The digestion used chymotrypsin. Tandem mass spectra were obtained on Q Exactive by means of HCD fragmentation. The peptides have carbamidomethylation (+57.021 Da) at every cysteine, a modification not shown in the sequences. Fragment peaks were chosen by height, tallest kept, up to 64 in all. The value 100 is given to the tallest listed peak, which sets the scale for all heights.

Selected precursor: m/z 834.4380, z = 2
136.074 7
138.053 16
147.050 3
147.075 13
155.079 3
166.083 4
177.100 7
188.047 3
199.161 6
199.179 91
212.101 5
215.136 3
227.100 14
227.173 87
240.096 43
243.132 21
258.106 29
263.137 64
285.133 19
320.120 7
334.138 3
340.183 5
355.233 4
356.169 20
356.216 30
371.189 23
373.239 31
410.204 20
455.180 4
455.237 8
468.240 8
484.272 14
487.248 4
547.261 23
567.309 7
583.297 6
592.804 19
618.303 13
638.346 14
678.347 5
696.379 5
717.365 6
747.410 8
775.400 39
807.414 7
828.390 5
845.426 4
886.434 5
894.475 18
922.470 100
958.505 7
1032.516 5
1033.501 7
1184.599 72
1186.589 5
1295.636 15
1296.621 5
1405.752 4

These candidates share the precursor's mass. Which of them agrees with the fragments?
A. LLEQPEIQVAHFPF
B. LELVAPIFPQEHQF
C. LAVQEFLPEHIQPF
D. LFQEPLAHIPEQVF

A fits best.

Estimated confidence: confident
Ions assigned:
ion	m/z
y1+ +F	166.083
y2+ +P	263.137
y3+ +F	410.204
y4+ +H	547.261
y5+ +A	618.303
y6+ +V	717.365
y7+ +Q	845.426
y8+ +I	958.505
y10+ +PE	1184.599
y10++	592.804
b2+ +LL	227.173
b3+ +E	356.216
b4+ +Q	484.272
y7-NH3+	828.390
y11-NH3+	1295.636
a2+	199.179
int. LE-CO	215.136
int. PE	227.100
int. EQ-H2O	240.096
int. LE	243.132
int. EQ	258.106
int. HF	285.133
int. PEI	340.183
int. AHF	356.169
int. LEQ	371.189
int. VAHF	455.237
int. LEQP	468.240
int. PEIQV	567.309
int. PEIQVA	638.346